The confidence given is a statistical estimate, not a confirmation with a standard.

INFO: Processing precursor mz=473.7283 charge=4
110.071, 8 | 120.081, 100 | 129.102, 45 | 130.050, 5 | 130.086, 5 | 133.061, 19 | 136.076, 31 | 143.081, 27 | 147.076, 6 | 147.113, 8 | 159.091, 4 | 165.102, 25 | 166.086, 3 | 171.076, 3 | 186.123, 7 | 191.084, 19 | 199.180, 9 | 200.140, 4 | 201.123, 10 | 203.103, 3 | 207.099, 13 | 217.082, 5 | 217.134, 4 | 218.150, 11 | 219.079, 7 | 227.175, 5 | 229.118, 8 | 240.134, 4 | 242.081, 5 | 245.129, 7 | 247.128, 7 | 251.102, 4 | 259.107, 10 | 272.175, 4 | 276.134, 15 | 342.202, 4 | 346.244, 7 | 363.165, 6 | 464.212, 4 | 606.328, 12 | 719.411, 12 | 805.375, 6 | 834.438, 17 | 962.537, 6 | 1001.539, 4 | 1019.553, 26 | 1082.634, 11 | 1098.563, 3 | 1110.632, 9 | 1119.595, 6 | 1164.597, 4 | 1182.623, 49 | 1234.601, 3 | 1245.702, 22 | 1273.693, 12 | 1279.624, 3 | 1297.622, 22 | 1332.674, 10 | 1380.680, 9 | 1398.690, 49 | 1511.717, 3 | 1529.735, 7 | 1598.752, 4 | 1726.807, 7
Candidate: FQSMTDYGKDLMEKAK
Posterior probability: 0.99
Also possible: n/a
PTMs: none
Molecular formula: C82H130N20O27S2
Monoisotopic mass: 1890.8856 Da
Error: -0.8 ppm
Bond coverage: 12 of 15
Measured neutral mass: 1890.884 Da
Residues whose order the peaks leave open: F1-Q2, T5-D6, M12-E13
Assignments:
120.081: F immonium
1182.623: y10
1398.690: y12
129.102: y1-18
136.076: Y immonium
1019.553: y9
191.084: int. SM-28
834.438: y7
276.134: b2
606.328: y5
719.411: y6
218.150: y2
259.107: b2-17
201.123: y2-17
1380.680: y12-18
229.118: int. DL
147.113: y1
219.079: int. SM
186.123: int. GK
1726.807: y15-18
1529.735: y13
346.244: y3
962.537: y8
363.165: b3
130.086: y1-17
217.082: int. TD
464.212: int. DYGK
1598.752: y14-18
200.140: y2-18
1164.597: y10-18
1001.539: y9-18
1511.717: y13-18
1279.624: y11-18

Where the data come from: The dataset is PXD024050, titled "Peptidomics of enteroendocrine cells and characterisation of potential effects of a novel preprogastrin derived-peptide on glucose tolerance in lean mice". The sample was obtained from Mus musculus. Enzyme field: none; sample not digested. The mass spectrometer used for acquisition was Q Exactive.